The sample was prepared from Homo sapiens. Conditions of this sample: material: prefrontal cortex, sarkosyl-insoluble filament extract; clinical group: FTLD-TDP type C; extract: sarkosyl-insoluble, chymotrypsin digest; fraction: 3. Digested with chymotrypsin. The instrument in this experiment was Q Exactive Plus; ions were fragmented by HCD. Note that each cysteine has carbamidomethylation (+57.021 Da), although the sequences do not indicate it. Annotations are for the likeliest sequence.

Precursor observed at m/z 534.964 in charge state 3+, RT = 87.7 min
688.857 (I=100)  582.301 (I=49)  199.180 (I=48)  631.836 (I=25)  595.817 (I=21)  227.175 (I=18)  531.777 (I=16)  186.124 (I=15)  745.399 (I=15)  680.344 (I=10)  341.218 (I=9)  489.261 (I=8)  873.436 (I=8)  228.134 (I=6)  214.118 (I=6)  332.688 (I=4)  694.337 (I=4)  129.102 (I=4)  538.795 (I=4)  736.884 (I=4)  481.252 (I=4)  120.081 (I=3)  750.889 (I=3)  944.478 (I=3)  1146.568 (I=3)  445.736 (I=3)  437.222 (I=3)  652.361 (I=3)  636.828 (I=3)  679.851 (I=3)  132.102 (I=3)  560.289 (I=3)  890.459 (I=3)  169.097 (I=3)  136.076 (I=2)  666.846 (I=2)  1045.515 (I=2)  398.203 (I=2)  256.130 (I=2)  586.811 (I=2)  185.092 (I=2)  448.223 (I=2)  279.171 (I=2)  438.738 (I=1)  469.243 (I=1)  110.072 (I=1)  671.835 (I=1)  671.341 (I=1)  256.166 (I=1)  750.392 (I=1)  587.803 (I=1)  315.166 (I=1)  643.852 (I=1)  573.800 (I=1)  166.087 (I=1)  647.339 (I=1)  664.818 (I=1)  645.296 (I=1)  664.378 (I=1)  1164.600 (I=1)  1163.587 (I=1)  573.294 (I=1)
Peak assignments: 120.081 is imm(F), 169.097 is int. AP, 186.124 is int. NV-CO, 199.180 is a2, 214.118 is int. NV, 227.175 is b2, 228.134 is int. LN, 315.166 is int. NVT, 332.688 is y4^2+, 341.218 is b3, 437.222 is y6-NH3^2+, 445.736 is y6^2+, 481.252 is y7^2+, 531.777 is y8^2+, 573.294 is y9-H2O^2+, 573.800 is y9-H2O^2+ isotope, 582.301 is y9^2+, 631.836 is y10^2+, 647.339 is y4-NH3, 679.851 is y11-H2O^2+, 680.344 is y11-NH3^2+, 688.857 is y11^2+, 736.884 is y12-NH3^2+, 745.399 is y12^2+, 873.436 is y6-NH3, 890.459 is y6, 944.478 is y7-NH3, 1045.515 is y8-NH3, 1146.568 is y9-NH3, 1163.587 is y9, 1164.600 is y9 isotope
Rank 1: LLNVTTAPEFRRW, 0.99
PTMs: none | Molecular formula: C74H115N21O19 | Calculated mass: 1601.8678 Da | Matched intensity: 81% | Bond coverage: 8 of 12 | Stretches of unproven order: P8-E9, F10-W13